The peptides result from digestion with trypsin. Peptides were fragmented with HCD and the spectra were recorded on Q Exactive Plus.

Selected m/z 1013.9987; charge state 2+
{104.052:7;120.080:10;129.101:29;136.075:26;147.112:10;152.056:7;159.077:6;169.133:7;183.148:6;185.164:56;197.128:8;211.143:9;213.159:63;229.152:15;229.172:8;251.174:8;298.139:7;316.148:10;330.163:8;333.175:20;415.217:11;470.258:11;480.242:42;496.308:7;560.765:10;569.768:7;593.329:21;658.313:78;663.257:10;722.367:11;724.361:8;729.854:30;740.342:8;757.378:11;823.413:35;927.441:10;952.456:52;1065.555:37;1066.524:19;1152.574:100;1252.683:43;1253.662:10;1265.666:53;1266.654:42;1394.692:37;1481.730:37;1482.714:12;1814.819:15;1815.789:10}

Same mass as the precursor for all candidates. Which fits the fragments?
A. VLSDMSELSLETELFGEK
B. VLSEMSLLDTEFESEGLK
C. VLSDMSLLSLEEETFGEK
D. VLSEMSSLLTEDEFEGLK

VLSDMSELSLETELFGEK, labeled A. How many b and y ions does each candidate match? 14 for A, 3 for B, 8 for C and 5 for D.

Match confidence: near certain, 99%
Assignments: 1152.574 y10; 213.159 b2; 185.164 a2; 1265.666 y11; 952.456 y8; 480.242 y4; 1394.692 y12; 1481.730 y13; 823.413 y7; 129.101 y1-H2O; 593.329 y5; 333.175 y3; 1814.819 y16; 722.367 y6; 415.217 b4; 147.112 y1; 316.148 y3-NH3; 120.080 imm. F; 330.163 int. SEL; 104.052 imm. M